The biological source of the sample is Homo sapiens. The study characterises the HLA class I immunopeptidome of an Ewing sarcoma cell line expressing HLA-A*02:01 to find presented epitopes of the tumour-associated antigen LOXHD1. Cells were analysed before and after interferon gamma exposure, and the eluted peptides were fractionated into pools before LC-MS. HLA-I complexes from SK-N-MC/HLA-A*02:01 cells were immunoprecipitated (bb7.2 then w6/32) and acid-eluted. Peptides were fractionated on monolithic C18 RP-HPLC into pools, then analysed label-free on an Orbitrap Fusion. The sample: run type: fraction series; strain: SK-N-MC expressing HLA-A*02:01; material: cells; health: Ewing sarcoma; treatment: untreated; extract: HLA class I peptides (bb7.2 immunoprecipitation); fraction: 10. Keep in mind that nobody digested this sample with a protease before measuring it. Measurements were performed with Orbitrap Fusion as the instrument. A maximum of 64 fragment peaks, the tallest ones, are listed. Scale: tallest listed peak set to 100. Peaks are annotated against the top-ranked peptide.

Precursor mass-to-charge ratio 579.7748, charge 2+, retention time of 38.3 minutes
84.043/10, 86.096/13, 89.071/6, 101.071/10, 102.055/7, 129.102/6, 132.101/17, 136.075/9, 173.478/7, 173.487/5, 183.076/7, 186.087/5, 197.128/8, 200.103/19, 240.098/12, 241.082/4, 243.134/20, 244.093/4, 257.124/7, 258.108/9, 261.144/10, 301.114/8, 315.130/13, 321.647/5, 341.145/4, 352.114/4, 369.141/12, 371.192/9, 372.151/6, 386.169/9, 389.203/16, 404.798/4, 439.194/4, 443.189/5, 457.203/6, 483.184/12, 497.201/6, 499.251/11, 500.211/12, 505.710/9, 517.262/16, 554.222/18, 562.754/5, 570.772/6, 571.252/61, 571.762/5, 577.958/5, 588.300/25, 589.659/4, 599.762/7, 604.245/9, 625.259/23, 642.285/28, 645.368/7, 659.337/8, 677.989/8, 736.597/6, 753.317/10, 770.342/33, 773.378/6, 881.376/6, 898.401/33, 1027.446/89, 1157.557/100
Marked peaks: y1 (132.101); y2 (261.144); y3 (389.203); y4 (517.262); y5 (588.300); y6 (659.337); y7 (773.378); b2 (200.103); b3 (315.130); b4 (386.169); b5 (500.211); b6 (571.252); b7 (642.285); b8 (770.342); b9 (898.401); b10 (1027.446); y2-H2O (243.134); y3-H2O (371.192); y4-H2O (499.251); b2-NH3 (183.076); b4-NH3 (369.141); b5-NH3 (483.184); b6-NH3 (554.222); b7-NH3 (625.259); b8-NH3 (753.317); b9-NH3 (881.376); precursor-H2O 2+ (570.772); internal AN (186.087); internal QE-H2O (240.098); internal QD (244.093); internal QQ (257.124); internal QE (258.108); internal DAN (301.114); internal DANA (372.151); internal AQQE (457.203); imm. E-H2O (84.043); imm. L/I (86.096); imm. Q (101.071); imm. E (102.055)
Candidate: AQDANAAQQEL
How sure: firm, 99%
Mods: none
Calculated monoisotopic mass: 1157.5313 Da
Intensity explained: 72%
Source protein: General transcription factor 3C polypeptide 3 (GTF3C3, Q9Y5Q9)
Location: 523-533
Precursor neutral mass: 1157.535 Da
Stretches of unproven order: A1-Q2